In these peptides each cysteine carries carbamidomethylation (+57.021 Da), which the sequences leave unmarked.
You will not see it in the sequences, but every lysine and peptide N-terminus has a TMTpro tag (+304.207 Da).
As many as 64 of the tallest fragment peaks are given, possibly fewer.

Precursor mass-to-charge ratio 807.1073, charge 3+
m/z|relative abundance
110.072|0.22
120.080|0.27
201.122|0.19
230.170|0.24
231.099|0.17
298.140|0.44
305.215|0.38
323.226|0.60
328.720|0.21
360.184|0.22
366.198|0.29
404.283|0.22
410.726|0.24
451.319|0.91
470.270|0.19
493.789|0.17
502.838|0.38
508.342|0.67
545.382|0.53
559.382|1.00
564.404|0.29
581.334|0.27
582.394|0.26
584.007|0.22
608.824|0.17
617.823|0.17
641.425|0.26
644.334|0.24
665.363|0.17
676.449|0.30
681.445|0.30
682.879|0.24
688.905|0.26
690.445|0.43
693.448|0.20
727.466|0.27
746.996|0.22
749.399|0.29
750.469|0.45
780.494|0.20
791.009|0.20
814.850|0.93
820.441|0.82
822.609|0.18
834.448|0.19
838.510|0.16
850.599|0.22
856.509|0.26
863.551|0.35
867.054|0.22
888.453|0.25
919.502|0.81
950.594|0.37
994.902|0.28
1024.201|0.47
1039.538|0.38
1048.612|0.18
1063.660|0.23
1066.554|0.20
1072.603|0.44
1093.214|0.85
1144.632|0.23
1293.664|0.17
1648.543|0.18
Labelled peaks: y1 451.32; y2 564.40; y3 727.47; y4 856.51; b4 749.40; b5 820.44; b6 919.50; cleaved tag 305.22
Candidates, best first:
1. EVSEAVVDTLESEYLK (very strong)
Modified residues: only the fixed ones; Calculated monoisotopic mass: 2418.3027 Da; Precursor mass error: -1.1 ppm; Matched intensity: 19%; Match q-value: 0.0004; Protein: Basement membrane-specific heparan sulfate proteoglycan core protein (HSPG2, P98160); Order not fixed by the main ion series: E1-E4, V7-S12

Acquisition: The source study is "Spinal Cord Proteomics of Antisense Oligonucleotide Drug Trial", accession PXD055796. The sample material stems from Homo sapiens. Sample conditions: run type: fraction series; material: spinal cord tissue; extract: high-pH reversed-phase peptide fraction; fraction: 54. Digestion enzyme: trypsin. MS2 spectra: HCD, acquired on Orbitrap Astral.